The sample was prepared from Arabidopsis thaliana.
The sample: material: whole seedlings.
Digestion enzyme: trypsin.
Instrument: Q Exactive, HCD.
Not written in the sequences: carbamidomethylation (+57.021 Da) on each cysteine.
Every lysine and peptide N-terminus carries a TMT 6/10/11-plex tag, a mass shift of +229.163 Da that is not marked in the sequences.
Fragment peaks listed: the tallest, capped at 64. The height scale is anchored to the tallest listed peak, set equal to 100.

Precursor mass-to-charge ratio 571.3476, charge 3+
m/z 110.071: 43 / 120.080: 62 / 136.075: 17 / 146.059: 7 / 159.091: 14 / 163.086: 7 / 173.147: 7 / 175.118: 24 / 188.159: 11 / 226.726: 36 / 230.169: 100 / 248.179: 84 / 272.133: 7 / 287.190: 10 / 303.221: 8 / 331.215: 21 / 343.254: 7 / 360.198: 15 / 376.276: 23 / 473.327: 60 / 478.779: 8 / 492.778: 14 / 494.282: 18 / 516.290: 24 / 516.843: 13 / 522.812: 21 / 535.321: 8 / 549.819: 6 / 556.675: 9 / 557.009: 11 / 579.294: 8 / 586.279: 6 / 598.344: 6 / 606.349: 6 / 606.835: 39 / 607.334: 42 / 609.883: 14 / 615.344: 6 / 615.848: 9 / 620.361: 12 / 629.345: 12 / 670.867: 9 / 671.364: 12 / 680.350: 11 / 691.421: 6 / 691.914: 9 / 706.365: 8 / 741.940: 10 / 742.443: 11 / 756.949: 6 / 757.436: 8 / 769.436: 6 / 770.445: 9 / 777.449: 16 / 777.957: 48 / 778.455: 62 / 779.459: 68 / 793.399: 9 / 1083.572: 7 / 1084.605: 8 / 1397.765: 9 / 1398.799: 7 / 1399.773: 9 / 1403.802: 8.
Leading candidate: TYWTTKPK [99%]
PTMs: only the fixed ones; Mass error: -3.9 ppm; Matched intensity: 27%; Bond coverage: 5 of 7; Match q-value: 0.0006; Measured neutral mass: 1711.021 Da; Order taken from the database: T4-K6
Peak identities: 376.276 is y1, 473.327 is y2, 516.843 is y5++, 609.883 is y6++, 691.421 is y7++, 331.215 is b1, 494.282 is b2, 680.350 is b3, 620.361 is b6++, 303.221 is a1, 136.075 is imm. Y, 159.091 is imm. W, 230.169 is cleaved tag, 691.914 is y7++ M+1